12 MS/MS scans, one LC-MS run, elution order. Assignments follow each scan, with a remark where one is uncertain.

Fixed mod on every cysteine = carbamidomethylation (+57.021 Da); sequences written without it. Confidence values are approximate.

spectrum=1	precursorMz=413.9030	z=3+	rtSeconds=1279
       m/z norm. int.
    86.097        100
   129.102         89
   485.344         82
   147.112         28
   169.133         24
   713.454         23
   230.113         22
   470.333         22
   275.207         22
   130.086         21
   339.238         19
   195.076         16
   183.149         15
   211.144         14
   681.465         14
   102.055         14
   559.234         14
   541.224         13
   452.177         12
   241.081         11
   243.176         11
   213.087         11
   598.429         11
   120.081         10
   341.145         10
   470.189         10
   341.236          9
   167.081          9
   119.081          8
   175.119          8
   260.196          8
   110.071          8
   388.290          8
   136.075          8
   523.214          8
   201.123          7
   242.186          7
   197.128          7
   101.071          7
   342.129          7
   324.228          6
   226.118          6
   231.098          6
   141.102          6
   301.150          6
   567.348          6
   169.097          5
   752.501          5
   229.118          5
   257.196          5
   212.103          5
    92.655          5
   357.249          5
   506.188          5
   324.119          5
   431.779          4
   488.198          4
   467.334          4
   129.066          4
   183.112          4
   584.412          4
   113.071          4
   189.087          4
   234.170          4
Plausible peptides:
1) EETQAPVPLKK (prob. 99%)
Peak identities: 86.10 = Imm-L/I, 101.07 = Imm-Q, 102.06 = a1+, 129.10 = y1-H2O+, 130.09 = y1-NH3+, 141.10 = internal AP-CO, 147.11 = y1+, 169.10 = internal AP, 169.13 = internal PV-CO, 183.15 = internal PL-CO, 197.13 = internal PV, 211.14 = internal PL, 212.10 = internal TQ-H2O, 230.11 = internal TQ, 231.10 = a2+, 241.08 = b2-H2O+, 242.19 = internal LK, 243.18 = y4++, 257.20 = y2-H2O+, 275.21 = y2+, 301.15 = internal TQA, 339.24 = internal PLK, 341.24 = y6++, 342.13 = b3-H2O+, 388.29 = y3+, 467.33 = y4-H2O+, 470.19 = b4-H2O+, 485.34 = y4+, 488.20 = b4+, 541.22 = b5-H2O+, 559.23 = b5+, 584.41 = y5+, 681.47 = y6+, 752.50 = y7+

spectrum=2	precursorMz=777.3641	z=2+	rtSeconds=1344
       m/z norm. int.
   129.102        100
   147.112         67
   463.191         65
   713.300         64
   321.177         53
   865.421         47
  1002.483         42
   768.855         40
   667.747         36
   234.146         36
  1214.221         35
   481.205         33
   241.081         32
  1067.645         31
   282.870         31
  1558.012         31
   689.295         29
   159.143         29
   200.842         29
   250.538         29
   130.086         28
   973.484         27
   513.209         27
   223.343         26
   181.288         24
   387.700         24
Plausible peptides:
1) [Gln->pyro-Glu]-QGPNTAHTTINDSSK (prob. 90%)
Peak identities: 129.10 = y1-H2O+, 130.09 = y1-NH3+, 147.11 = y1+, 234.15 = y2+, 321.18 = y3+, 463.19 = b5-H2O+, 481.21 = b5+, 689.30 = b7+, 768.86 = prec-NH3++, 865.42 = y8+, 1002.48 = y9+

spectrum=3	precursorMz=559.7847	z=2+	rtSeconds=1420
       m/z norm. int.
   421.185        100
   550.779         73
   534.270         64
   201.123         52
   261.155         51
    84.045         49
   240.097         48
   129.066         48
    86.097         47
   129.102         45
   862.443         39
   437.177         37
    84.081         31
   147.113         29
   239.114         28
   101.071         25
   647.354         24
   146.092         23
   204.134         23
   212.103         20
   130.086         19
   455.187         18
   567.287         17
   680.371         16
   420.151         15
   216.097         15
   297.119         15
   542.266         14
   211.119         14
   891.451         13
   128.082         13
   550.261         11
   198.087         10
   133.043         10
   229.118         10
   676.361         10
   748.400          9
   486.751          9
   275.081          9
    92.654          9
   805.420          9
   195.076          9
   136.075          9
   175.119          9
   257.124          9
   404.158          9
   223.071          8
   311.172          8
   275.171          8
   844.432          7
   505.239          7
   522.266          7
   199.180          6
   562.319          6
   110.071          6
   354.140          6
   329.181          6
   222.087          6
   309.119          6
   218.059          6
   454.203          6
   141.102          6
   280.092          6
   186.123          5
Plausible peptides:
1) QQGGTLICGGK (prob. 99%)
Peak identities: 84.05 = Imm-Q-NH3, 84.08 = Imm-K-NH3, 86.10 = Imm-L/I, 101.07 = a1+, 129.10 = y1-H2O+, 130.09 = y1-NH3+, 133.04 = Imm-C(cam), 147.11 = y1+, 186.12 = y2-H2O+, 198.09 = internal GGT-H2O, 204.13 = y2+, 216.10 = internal GGT, 218.06 = internal CG, 239.11 = b2-H2O+, 240.10 = b2-NH3+, 257.12 = b2+, 261.16 = y3+, 275.08 = internal CGG, 297.12 = b3-NH3+, 329.18 = internal GGTL, 354.14 = b4-NH3+, 404.16 = y4-NH3+, 421.19 = y4+, 454.20 = b5-H2O+, 455.19 = b5-NH3+, 486.75 = y10-H2O++, 534.27 = y5+, 550.78 = prec-H2O++, 567.29 = b6-H2O+, 647.35 = y6+, 680.37 = b7-H2O+, 748.40 = y7+, 805.42 = y8+, 844.43 = y9-H2O+, 862.44 = y9+

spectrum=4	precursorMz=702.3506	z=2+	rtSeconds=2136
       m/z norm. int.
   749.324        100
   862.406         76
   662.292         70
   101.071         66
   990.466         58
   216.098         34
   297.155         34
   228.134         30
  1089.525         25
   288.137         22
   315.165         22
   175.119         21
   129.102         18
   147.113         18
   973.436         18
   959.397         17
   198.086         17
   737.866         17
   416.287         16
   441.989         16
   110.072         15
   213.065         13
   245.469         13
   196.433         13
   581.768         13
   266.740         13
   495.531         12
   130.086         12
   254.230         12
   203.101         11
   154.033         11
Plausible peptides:
1) VSQVQLSPECTR (prob. 99%)
Peak identities: 101.07 = Imm-Q, 175.12 = y1+, 198.09 = internal SQ-H2O, 216.10 = internal SQ, 228.13 = internal QV, 297.16 = b3-H2O+, 315.17 = b3+, 662.29 = y5+, 749.32 = y6+, 862.41 = y7+, 973.44 = y8-NH3+, 990.47 = y8+, 1089.53 = y9+

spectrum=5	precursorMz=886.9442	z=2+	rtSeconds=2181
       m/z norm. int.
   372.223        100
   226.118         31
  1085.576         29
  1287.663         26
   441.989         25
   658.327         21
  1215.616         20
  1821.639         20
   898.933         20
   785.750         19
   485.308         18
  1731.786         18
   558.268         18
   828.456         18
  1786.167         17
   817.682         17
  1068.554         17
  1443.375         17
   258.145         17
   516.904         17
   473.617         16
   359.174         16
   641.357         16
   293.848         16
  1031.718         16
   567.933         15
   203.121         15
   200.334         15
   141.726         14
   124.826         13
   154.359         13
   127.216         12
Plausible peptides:
1) VMQQAMQQSQQLPQK (prob. 90%)
Peak identities: 203.12 = a2+, 258.15 = y2-NH3+, 359.17 = b3+, 372.22 = y3+, 485.31 = y4+, 558.27 = b5+, 828.46 = y7+, 1215.62 = y10+

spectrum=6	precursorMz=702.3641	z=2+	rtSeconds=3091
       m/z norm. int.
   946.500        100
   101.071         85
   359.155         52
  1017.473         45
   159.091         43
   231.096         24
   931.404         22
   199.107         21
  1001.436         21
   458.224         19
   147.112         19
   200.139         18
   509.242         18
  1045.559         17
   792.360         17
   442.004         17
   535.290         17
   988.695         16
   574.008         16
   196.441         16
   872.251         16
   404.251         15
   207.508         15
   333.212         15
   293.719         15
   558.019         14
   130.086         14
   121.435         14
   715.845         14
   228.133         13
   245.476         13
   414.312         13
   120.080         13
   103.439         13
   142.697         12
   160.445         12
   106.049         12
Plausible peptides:
1) TEQVPTGGVMSVAK (prob. 90%)
Peak identities: 101.07 = Imm-Q, 130.09 = y1-NH3+, 147.11 = y1+, 200.14 = y2-H2O+, 231.10 = b2+, 359.16 = b3+, 404.25 = y4+, 458.22 = b4+, 535.29 = y5+, 946.50 = y10+, 1045.56 = y11+

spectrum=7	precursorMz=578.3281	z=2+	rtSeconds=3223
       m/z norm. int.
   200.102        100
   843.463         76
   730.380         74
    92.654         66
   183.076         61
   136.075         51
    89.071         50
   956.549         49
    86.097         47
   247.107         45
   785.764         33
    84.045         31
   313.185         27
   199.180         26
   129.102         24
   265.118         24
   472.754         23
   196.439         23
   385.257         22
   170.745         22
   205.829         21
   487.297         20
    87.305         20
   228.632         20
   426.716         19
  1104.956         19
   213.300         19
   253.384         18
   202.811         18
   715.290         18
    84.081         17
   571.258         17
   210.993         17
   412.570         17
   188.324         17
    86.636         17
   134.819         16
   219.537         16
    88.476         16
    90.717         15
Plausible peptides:
1) AQIINELQAR (prob. 90%)
Peak identities: 84.05 = Imm-E-H2O, 86.10 = Imm-L/I, 183.08 = b2-NH3+, 200.10 = b2+, 313.19 = b3+, 487.30 = y4+, 730.38 = y6+, 843.46 = y7+, 956.55 = y8+

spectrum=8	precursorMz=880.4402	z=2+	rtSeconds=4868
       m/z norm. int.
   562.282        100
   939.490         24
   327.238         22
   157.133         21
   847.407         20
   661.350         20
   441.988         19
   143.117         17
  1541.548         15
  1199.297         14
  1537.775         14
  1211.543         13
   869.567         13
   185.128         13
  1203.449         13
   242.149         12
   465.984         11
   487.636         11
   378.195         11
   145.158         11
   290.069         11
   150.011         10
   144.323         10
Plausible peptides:
1) ALGIDTNDIADVPSGSSK (prob. 90%)
Peak identities: 157.13 = a2+, 185.13 = b2+, 242.15 = b3+, 378.20 = y4+, 562.28 = y6+, 661.35 = y7+, 847.41 = y9+

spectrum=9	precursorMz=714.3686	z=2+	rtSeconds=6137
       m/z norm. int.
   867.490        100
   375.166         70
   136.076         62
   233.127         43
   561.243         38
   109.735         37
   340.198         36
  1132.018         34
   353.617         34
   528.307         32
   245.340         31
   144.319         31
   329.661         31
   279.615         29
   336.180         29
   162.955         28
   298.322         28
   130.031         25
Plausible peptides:
1) NPYWPNKPIADL (prob. 90%)
Peak identities: 136.08 = Imm-Y, 340.20 = internal PNK, 375.17 = b3+, 528.31 = y5+, 561.24 = b4+, 867.49 = y8+

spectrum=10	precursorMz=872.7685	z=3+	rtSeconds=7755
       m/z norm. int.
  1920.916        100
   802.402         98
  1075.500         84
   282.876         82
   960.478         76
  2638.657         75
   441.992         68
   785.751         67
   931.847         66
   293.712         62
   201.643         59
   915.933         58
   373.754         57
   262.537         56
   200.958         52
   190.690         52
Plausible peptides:
1) LAGGNDVGIFIAGVQEDSAAEQEGLR (prob. 60%)
2) anything else (prob. 40%)
Peak identities: 802.40 = y7+, 960.48 = y9+, 1075.50 = y10+

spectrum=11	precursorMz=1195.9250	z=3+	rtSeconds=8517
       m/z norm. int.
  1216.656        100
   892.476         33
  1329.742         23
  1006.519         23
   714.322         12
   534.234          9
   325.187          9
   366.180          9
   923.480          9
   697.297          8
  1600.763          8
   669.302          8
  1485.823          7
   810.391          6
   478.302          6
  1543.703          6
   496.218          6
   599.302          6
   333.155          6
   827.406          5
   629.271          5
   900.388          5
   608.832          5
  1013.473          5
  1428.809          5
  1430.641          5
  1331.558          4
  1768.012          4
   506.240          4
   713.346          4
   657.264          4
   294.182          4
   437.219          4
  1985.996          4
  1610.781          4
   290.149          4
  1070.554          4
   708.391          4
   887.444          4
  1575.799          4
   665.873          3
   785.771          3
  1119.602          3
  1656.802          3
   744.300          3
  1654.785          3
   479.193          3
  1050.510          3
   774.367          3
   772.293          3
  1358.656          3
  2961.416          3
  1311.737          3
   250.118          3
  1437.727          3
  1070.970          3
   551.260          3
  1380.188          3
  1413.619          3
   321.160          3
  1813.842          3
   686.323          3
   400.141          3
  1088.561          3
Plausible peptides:
1) FAFANYINSSLEKDPDCQGVLPINPSTEALFK (prob. 99%)
Peak identities: 290.15 = internal AFA, 294.18 = y2+, 325.19 = internal PIN, 333.16 = internal FAN, 366.18 = b3+, 437.22 = b4+, 478.30 = y4+, 496.22 = internal FANY, 534.23 = b5-NH3+, 551.26 = b5+, 599.30 = internal PSTEAL, 608.83 = y11++, 657.26 = internal PDCQGV, 697.30 = b6-NH3+, 708.39 = y6+, 714.32 = b6+, 827.41 = b7+, 892.48 = y8+, 1006.52 = y9+, 1070.97 = b19-NH3++, 1119.60 = y10+, 1216.66 = y11+, 1311.74 = y12-H2O+, 1329.74 = y12+, 1380.19 = y25++, 1428.81 = y13+, 1485.82 = y14+, 1600.76 = b14+, 1610.78 = y29++, 1986.00 = y18+, 2961.42 = b27-H2O+

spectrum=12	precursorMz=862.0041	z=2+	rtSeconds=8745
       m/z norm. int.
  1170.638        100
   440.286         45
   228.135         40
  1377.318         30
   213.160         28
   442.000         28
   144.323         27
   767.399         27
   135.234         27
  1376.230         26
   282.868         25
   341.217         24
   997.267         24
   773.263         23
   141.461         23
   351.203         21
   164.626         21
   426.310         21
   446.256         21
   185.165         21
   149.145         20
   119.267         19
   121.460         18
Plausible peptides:
1) IVLNLPEEVQALISGK (prob. 60%)
2) anything else (prob. 40%)
Peak identities: 185.17 = a2+, 213.16 = b2+, 341.22 = internal LNL, 440.29 = b4+, 1170.64 = y11+

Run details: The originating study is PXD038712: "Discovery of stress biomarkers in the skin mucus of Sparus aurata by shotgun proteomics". Sample origin: Sparus aurata. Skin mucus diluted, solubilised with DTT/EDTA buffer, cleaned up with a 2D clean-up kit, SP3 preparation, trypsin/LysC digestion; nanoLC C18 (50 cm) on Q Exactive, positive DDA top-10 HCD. The sample: material: skin mucus; treatment: hypoxia. Enzymatic digestion was performed using trypsin. Acquisition was done on Q Exactive.